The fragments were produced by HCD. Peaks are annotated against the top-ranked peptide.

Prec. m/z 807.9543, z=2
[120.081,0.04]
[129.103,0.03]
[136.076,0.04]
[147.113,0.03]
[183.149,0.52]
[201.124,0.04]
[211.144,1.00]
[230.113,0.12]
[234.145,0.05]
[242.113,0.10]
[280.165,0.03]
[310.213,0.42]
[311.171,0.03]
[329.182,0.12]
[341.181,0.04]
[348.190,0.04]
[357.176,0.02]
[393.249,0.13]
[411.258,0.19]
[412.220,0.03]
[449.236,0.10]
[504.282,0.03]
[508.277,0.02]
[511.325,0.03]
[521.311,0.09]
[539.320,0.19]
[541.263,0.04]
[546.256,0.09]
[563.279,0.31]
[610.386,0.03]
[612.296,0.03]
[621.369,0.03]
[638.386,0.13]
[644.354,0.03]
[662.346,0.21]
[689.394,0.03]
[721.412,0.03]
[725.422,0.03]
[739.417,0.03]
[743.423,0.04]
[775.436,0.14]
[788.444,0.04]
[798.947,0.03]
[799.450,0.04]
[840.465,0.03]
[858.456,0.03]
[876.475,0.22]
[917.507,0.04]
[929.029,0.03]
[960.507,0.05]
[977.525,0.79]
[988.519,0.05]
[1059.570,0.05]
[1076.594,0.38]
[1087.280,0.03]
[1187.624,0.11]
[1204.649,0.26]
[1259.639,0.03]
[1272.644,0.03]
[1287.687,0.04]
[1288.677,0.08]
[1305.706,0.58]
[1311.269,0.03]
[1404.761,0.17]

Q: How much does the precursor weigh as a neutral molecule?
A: The neutral mass is 1613.894 Da, from (m/z − 1.00728) × 2.

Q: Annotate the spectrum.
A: y1+ at 147.11, y2+ at 234.15, y3+ at 348.19, y4+ at 449.24, y5+ at 563.28, y6+ at 662.35, y7+ at 775.44, y8+ at 876.48, y9+ at 977.53, y10+ at 1076.59, y11+ at 1204.65, y12+ at 1305.71, y13+ at 1404.76, b2+ at 211.14, b3+ at 310.21, b4+ at 411.26, b5+ at 539.32, b6+ at 638.39, y1-H2O+ at 129.10, y5-NH3+ at 546.26, y9-NH3+ at 960.51, y10-NH3+ at 1059.57, y11-NH3+ at 1187.62, y12-H2O+ at 1287.69, y12-NH3+ at 1288.68, y12-H2O++ at 644.35, b4-H2O+ at 393.25, b5-H2O+ at 521.31, a2+ at 183.15, a5+ at 511.33, parent-H2O++ at 798.95, parent-NH3++ at 799.45, int(VT) at 201.12, int(TQ) at 230.11, int(VTQ-H2O) at 311.17, int(VTQ) at 329.18

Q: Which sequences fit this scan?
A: PLVTQVTTLVNTNSK
P(correct): 0.99
Close rivals: none